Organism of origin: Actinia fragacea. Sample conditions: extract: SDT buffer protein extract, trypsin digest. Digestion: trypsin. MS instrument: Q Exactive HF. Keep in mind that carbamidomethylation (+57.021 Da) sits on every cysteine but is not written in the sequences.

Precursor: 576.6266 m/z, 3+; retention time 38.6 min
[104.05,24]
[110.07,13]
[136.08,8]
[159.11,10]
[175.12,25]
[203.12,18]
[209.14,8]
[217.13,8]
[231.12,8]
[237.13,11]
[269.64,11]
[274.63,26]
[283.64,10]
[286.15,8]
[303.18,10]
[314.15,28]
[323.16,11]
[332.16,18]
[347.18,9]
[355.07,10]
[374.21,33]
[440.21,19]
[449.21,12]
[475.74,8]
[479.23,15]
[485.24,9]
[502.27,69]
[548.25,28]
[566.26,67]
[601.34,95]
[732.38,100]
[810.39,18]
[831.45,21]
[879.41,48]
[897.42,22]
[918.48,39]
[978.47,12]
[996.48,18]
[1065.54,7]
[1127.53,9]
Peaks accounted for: 104.05 is M immonium | 110.07 is H immonium | 175.12 is y1 | 209.14 is a2 | 231.12 is b4-H2O^2 | 237.13 is b2 | 274.63 is b5-H2O^2 | 283.64 is b5^2 | 286.15 is y2-NH3 | 303.18 is y2 | 323.16 is b6-H2O^2 | 332.16 is b6^2 | 347.18 is b3-H2O | 374.21 is y3 | 440.21 is b8-H2O^2 | 449.21 is b8^2 | 479.23 is b4 | 485.24 is y4-NH3 | 502.27 is y4 | 548.25 is b5-H2O | 566.26 is b5 | 601.34 is y5 | 732.38 is y6 | 810.39 is b7 | 831.45 is y7 | 879.41 is b8-H2O | 897.42 is b8 | 918.48 is y8 | 978.47 is b9-H2O | 996.48 is b9 | 1065.54 is y9 | 1127.53 is b10
Assignment: HVQNSPFSVMVQAQR
Estimated probability: 0.99
Not ruled out: none
Modified residues: none | Formula: C74H118N24O22S | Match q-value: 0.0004 | Precursor neutral mass: 1726.858 Da